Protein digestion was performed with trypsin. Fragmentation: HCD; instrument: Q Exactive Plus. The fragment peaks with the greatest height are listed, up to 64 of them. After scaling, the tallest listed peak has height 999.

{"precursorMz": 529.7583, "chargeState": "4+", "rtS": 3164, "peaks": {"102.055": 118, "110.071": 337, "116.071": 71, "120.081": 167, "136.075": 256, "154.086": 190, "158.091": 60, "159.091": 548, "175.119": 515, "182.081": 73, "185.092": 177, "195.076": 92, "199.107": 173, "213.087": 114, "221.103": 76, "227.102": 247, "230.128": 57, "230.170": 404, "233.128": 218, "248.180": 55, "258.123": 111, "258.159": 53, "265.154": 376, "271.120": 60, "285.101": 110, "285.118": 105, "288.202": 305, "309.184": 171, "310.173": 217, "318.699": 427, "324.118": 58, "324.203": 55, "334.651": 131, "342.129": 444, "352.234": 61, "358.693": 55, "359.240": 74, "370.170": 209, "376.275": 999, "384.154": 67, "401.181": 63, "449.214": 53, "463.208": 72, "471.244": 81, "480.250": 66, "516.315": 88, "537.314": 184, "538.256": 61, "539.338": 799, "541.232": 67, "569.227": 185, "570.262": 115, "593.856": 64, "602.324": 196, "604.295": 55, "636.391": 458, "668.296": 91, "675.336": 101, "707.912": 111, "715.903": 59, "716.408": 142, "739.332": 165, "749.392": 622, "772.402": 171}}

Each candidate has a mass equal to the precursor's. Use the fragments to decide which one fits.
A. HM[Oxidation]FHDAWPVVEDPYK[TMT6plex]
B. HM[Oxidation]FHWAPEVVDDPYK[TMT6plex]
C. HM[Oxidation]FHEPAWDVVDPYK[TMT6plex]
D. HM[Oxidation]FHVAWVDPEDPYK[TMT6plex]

The answer is HM[Oxidation]FHVAWVDPEDPYK[TMT6plex], option D. The number of matched b and y ions is 7 for A, 7 for B, 7 for C and 13 for D.

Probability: 95%
Interpreted peaks:
102.055: imm. E
110.071: imm. H
120.081: imm. F
136.075: imm. Y
159.091: imm. W
185.092: internal DP-CO
199.107: internal PE-CO
213.087: internal DP
221.103: b2-CH4SO+
227.102: internal PE
230.128: internal AW-CO
230.170: tag ion
258.123: internal AW
285.101: b2+
285.118: b4++
318.699: y3++
324.118: internal DPE-H2O
334.651: b5++
342.129: internal DPE
370.170: b6++
376.275: y1+
401.181: internal WVD
463.208: b7++
480.250: y6-H2O++
538.256: y7-NH3++
539.338: y2+
541.232: a4+
569.227: b4+
570.262: b9++
604.295: b5-CH4SO+
636.391: y3+
668.296: b5+
675.336: b6-CH4SO+
739.332: b6+